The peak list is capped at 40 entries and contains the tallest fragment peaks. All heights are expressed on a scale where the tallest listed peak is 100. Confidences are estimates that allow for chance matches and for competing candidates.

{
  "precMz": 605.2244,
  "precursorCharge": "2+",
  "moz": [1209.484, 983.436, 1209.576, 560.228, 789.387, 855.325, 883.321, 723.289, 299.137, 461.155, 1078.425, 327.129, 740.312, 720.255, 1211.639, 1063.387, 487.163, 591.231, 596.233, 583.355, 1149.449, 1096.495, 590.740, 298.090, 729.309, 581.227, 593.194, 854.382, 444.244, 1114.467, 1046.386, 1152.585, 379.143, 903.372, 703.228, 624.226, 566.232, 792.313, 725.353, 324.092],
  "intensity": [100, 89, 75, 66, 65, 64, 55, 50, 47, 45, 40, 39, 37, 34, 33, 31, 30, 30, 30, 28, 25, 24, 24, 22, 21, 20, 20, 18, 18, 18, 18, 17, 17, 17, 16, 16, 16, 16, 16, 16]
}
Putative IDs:
1) GVWGC[+57.0215]YC[+57.0215]HNG (prob. 0.85)
2) something unlisted (prob. 0.15)
PTMs: carbamidomethylation on C5 and carbamidomethylation on C7 | Chemical formula: C51H68N16O15S2 | Calculated monoisotopic mass: 1208.4491 Da | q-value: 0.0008 | Observed mass: 1208.434 Da
Labelled peaks: 487.163 is y(4) | 560.228 is b(5) | 596.233 is p-H2O++ | 723.289 is b(6) | 855.325 is a(7) | 883.321 is b(7)

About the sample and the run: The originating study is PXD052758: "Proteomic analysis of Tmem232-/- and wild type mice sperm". Organism of origin: Mus musculus. Experimental condition: material: sperm from caudal epididymis; time: 8 weeks old; multiplexed genotypes: Tmem232 knockout and wild type. Protein digestion was performed with trypsin. Instrument of acquisition: timsTOF Pro. Multiply charged fragments may be listed at their singly charged m/z, since the data were charge-deconvoluted.